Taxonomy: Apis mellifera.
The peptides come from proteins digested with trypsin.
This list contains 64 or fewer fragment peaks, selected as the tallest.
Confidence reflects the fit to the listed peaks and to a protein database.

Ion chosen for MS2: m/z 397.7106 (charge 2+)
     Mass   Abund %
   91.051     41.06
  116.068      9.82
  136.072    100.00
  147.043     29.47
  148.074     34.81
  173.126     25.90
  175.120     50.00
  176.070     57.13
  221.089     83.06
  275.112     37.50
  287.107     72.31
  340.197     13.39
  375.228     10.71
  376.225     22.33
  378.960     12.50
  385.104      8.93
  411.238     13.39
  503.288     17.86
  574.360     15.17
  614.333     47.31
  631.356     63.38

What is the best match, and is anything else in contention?
YGAQTVR
Match confidence: firm

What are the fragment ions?
  175.12 y1
  375.23 y3
  503.29 y4
  631.36 y6
  221.09 b2
  614.33 y6-NH3
  136.07 a1

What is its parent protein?
fumarate hydratase (LOC724321, A0A7M7MPS0), residues 67 to 73.

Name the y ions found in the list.
y1, y3, y4 and y6.

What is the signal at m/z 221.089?
The ion at m/z 221.089 is b2, corresponding to the first 2 residues (YG), charge 1+.

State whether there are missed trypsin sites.
No site was missed.